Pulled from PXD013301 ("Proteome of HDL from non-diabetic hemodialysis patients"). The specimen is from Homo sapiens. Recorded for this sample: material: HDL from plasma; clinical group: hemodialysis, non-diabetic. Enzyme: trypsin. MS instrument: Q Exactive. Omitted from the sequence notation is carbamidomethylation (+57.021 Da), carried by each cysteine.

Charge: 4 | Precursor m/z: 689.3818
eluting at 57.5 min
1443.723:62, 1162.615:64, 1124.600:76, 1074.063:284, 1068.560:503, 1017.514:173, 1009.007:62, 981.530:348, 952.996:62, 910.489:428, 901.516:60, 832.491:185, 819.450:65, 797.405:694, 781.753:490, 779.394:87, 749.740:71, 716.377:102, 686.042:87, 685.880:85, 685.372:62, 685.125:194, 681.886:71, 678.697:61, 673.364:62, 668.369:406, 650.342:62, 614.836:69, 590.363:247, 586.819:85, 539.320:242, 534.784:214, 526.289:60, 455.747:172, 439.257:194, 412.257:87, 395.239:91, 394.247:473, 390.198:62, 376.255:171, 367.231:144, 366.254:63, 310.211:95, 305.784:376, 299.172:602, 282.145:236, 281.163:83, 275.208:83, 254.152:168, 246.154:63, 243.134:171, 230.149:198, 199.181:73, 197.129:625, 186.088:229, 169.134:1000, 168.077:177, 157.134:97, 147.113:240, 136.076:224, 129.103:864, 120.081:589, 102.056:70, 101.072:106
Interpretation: QGLLPVLESFKVS(+27.99)FLSALEEYTKK [about even, 50%]; else QGLLPVLES(+27.99)FKVSFLSALEEYTKK [less likely, 30%]
Positional isomers that this scan does not fully resolve.
Protein's organism: Homo sapiens
Measured neutral mass: 2753.498 Da
Annotation, taking the likeliest candidate: 147.113 (y1), 275.208 (y2), 376.255 (y3), 539.320 (y4), 668.369 (y5), 797.405 (y6), 910.489 (y7), 455.747 (y7(2+)), 981.530 (y8), 1068.560 (y9), 534.784 (y9(2+)), 1443.723 (y12), 952.996 (y16(2+)), 1017.514 (y17(2+)), 1074.063 (y18(2+)), 716.377 (y18(3+)), 781.753 (y20(3+)), 819.450 (y21(3+)), 614.836 (y21(4+)), 186.088 (b2), 299.172 (b3), 412.257 (b4), 129.103 (y1-H2O), 650.342 (y5-H2O), 779.394 (y6-H2O), 390.198 (y6-H2O(2+)), 1009.007 (y17-NH3(2+)), 168.077 (b2-H2O), 281.163 (b3-H2O), 282.145 (b3-NH3), 394.247 (b4-H2O), 590.363 (b6-H2O), 832.491 (b8-H2O), 101.072 (a1), 685.125 (precursor-NH3(4+)), 169.134 (PV-CO internal), 197.129 (PV internal), 230.149 (TK internal), 243.134 (LE internal), 310.211 (LPV internal), 439.257 (PVLE internal), 526.289 (PVLES internal), 102.056 (Imm-E), 120.081 (Imm-F), 136.076 (Imm-Y), 685.372 (precursor-NH3(4+)+i)